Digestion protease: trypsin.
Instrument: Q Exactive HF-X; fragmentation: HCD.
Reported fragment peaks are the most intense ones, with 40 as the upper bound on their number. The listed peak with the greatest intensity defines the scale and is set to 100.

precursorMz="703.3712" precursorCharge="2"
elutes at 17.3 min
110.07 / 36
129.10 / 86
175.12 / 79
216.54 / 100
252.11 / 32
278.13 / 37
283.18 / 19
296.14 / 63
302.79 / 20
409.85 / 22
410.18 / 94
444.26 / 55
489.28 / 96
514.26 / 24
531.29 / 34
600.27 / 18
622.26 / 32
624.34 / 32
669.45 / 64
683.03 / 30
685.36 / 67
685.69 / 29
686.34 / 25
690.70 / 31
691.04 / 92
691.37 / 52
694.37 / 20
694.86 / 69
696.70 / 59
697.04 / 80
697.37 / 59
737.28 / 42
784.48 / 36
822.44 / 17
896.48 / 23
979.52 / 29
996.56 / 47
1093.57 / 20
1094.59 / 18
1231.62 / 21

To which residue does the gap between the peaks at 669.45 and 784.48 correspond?
The spacing of 115.03 matches aspartate (D), whose residue mass is 115.03.

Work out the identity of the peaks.
175.12 → y(1)
669.45 → y(5)
784.48 → y(6)
996.56 → y(8)
296.14 → b(3)
410.18 → b(4)
622.26 → b(6)
737.28 → b(7)
1231.62 → b(11)
1093.57 → y(9)-17
278.13 → b(3)-18
694.86 → parent-17^2
110.07 → immonium H

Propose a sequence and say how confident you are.
SAHNPDDIKPRR
Chance of being right: 99%

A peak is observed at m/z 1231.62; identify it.
That's b(11) at m/z 1231.62, in other words the first 11 residues (SAHNPDDIKPR), charge 1+.

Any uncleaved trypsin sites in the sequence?
1: after R11.